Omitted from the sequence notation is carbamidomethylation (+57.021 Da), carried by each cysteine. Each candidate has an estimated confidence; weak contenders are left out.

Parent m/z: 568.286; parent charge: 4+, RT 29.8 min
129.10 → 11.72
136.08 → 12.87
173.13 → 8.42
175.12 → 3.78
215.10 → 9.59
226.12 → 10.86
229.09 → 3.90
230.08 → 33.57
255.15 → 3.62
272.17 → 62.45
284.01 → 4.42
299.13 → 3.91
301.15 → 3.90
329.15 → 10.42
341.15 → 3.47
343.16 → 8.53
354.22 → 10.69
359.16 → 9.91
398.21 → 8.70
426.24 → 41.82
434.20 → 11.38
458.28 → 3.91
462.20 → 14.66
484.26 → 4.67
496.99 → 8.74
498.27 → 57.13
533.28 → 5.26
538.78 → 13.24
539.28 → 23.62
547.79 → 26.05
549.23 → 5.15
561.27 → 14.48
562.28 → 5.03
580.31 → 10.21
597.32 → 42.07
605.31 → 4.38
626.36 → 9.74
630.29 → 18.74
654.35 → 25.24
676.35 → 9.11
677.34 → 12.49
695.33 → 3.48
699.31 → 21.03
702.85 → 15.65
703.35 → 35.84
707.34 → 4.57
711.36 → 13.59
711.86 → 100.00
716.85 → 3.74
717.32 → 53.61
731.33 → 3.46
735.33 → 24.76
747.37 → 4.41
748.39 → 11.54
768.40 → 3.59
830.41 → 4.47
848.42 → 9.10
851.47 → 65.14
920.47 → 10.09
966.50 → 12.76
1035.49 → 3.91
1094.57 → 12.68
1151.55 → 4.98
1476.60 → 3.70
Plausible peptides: {"VPSGGYSSIN(+0.98)NVQDPQKPEPR": 0.80, "VPSGGYSSINN(+0.98)VQDPQKPEPR": 0.15}
The peaks do not settle the modification site.
Neutral mass: 2269.115 Da
Labelled peaks (first sequence): 175.12: y1, 272.17: y2, 498.27: y4, 626.36: y5, 851.47: y7, 426.24: y7++, 966.50: y8, 1094.57: y9, 547.79: y9++, 597.32: y10++, 654.35: y11++, 711.86: y12++, 768.40: y13++, 398.21: b5, 561.27: b6, 735.33: b8, 848.42: b9, 255.15: y2-NH3, 538.78: y9-H2O++, 539.28: y9-NH3++, 702.85: y12-H2O++, 703.35: y12-NH3++, 630.29: b7-H2O, 717.32: b8-H2O, 830.41: b9-H2O, 707.34: a8, 226.12: int PQ, 230.08: int N(+0.98)N, 299.13: int PSGG, 329.15: int N(+0.98)NV, 341.15: int QDP, 343.16: int IN(+0.98)N, 354.22: int PQK, 462.20: int PSGGY, 580.31: int PQKPE, 136.08: imm Y

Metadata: Sample species: Homo sapiens. The enzyme used for digestion was trypsin. The fragments were produced by HCD.